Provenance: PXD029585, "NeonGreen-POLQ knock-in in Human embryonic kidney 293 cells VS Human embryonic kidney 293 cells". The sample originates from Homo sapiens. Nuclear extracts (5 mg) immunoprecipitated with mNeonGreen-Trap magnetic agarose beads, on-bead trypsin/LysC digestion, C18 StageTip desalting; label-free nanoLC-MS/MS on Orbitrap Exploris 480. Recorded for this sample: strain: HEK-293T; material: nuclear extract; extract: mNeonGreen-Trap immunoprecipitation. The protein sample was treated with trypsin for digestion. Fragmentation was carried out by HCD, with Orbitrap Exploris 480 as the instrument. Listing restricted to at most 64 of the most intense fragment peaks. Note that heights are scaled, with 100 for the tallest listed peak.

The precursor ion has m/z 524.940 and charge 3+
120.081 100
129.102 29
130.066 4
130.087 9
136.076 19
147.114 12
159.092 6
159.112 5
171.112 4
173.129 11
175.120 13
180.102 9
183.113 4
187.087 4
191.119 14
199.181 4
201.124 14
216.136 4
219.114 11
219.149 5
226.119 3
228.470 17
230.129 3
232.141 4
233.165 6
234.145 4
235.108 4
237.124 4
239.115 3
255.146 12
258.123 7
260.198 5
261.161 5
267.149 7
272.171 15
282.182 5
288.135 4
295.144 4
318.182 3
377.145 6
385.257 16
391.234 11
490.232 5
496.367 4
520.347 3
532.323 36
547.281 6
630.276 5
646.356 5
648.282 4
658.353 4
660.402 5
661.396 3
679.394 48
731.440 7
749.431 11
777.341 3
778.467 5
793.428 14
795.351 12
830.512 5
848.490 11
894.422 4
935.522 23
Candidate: SKESESFVFFLPR
P(correct): 0.98
Elemental formula: C74H109N17O21
Intensity explained: 46%
Bond coverage: 8 of 12
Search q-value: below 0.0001
Source protein: Transmembrane protein 131-like (TMEM131L, A2VDJ0)
Residues: 571-583
Measured neutral mass: 1571.798 Da
Matched peaks:
m/z 120.081: imm F
m/z 679.394: y5
m/z 532.323: y4
m/z 385.257: y3
m/z 272.171: y2
m/z 175.120: y1
m/z 255.146: y2-NH3
m/z 795.351: b7
m/z 267.149: int(FF-CO)
m/z 233.165: int(FL-CO)
m/z 778.467: y6
m/z 261.161: int(FL)
m/z 630.276: b6-H2O
m/z 235.108: int(SF)
m/z 216.136: b2
m/z 295.144: int(FF)
m/z 894.422: b8
m/z 648.282: b6
m/z 777.341: b7-H2O